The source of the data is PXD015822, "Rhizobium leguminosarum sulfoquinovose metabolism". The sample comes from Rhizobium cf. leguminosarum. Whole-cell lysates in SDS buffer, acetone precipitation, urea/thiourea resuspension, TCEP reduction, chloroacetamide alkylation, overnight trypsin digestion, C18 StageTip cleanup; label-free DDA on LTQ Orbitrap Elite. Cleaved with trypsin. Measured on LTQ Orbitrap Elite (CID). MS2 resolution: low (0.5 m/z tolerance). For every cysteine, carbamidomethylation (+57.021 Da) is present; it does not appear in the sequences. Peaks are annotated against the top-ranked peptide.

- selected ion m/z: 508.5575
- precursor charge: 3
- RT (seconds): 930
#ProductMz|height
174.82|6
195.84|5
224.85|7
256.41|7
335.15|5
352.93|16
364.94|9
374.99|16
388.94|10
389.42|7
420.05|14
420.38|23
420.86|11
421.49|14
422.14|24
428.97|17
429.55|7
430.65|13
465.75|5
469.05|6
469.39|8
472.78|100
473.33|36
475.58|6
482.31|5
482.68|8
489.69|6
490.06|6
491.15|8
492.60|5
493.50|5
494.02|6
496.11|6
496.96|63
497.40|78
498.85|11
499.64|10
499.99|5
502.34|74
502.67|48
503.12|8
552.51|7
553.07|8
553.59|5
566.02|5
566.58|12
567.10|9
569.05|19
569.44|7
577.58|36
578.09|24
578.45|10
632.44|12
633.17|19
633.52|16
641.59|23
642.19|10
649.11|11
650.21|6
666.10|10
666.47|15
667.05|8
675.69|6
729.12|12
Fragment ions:
* 174.82 = y_1 +R
* 374.99 = y_3 +AE
* 569.05 = y_5 +GH
* 729.12 = y_6 +C
* 364.94 = y_6++
* 428.97 = y_7++ +Q
* 497.40 = y_8++ +H
* 577.58 = y_9++ +C
* 641.59 = y_10++ +Q
* 352.93 = b_3-NH3
* 649.11 = b_5-H2O
* 502.34 = precursor-H2O+++
Match: QLQCHQCGHAER
Confidence in the match: 0.99
Not ruled out: none
Mass error: -0.7 ppm; Measured neutral mass: 1522.651 Da